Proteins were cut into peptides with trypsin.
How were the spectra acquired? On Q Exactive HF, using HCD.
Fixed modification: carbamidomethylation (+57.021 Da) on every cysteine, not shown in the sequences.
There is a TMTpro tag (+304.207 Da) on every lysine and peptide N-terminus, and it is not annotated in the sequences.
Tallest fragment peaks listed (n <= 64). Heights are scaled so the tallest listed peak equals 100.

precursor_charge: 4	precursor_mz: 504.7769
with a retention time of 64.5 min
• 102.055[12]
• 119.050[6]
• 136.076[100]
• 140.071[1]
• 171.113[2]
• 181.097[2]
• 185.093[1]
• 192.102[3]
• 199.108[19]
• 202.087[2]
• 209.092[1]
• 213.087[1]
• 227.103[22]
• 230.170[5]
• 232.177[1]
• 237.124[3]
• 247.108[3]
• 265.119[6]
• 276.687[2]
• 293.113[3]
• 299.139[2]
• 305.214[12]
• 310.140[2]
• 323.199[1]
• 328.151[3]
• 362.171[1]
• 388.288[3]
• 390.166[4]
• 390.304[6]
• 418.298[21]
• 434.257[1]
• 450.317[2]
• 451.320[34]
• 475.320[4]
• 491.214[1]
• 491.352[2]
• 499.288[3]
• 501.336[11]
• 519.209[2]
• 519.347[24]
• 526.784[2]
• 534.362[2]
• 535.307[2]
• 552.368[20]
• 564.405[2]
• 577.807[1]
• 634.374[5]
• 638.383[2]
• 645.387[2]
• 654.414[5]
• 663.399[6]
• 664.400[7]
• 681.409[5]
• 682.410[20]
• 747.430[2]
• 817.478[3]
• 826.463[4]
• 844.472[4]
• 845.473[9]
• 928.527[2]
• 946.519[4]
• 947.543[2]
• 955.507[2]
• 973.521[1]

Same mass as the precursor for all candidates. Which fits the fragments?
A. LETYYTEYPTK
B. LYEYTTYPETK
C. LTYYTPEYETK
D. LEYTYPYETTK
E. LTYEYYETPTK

C, LTYYTPEYETK.

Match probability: 0.99
Ions assigned: 102.055 -> imm. E, 136.076 -> imm. Y, 171.113 -> internal TP-CO, 181.097 -> internal TP-H2O, 199.108 -> internal TP, 209.092 -> internal PE-H2O, 227.103 -> internal PE, 237.124 -> internal TY-CO, 247.108 -> internal TY-H2O, 265.119 -> internal TY, 276.687 -> y2(2+), 293.113 -> internal EY, 305.214 -> intact tag, 310.140 -> internal TPE-H2O, 328.151 -> internal TPE, 362.171 -> internal YTP, 390.166 -> internal PEY, 390.304 -> a1, 418.298 -> b1, 451.320 -> y1, 491.214 -> internal YTPE, 491.352 -> a2, 501.336 -> b2-H2O, 519.209 -> internal PEYE, 519.347 -> b2, 526.784 -> y6-H2O(2+), 534.362 -> y2-H2O, 552.368 -> y2, 654.414 -> a3, 663.399 -> y3-H2O, 664.400 -> b3-H2O, 681.409 -> y3, 682.410 -> b3, 817.478 -> a4, 826.463 -> y4-H2O, 844.472 -> y4, 845.473 -> b4, 946.519 -> b5, 955.507 -> y5-H2O, 973.521 -> y5